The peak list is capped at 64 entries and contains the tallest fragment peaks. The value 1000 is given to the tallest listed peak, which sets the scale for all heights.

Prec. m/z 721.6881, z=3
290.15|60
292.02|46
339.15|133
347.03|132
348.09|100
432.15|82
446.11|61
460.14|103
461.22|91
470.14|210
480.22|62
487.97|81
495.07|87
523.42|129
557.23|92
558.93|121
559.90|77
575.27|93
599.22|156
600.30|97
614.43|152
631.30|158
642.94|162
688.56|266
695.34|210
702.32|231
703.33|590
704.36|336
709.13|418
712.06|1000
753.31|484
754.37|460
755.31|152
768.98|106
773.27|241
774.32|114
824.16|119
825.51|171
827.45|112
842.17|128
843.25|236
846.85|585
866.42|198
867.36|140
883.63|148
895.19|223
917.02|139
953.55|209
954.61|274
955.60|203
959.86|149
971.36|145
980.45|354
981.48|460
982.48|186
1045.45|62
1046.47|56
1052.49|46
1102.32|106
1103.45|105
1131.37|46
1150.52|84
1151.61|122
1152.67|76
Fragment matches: 480.22 (y4), 827.45 (y7), 824.16 (y14++), 917.02 (y16++), 631.30 (b6), 487.97 (b9++), 1045.45 (b10), 523.42 (b10++), 768.98 (b14++), 614.43 (b6-NH3), 954.61 (b17-H2O++)
Sequence: QTTVSNSQQAYQEAFEISK[+4.0251]
Certainty: 90%
Other contenders: none found
Bonds covered: 8 of 18
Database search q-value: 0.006
Species: Homo sapiens
Observed mass: 2162.042 Da

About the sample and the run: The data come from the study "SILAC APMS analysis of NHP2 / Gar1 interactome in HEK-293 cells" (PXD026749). The sample under study is from Homo sapiens. The sample: strain: HEK293 Flp-In T-REx; material: GFP-Trap immunoprecipitate from whole-cell extract; treatment: doxycycline induction of GFP-tagged bait; time: 3 h induction; extract: SDS-PAGE gel slices, in-gel trypsin digest; mixed silac conditions: parental control cells (light), GFP-NHP2 (medium), GFP-GAR1 (heavy). Digested with trypsin. Instrument: LTQ Orbitrap Elite. Fragment tolerance: 0.5 m/z.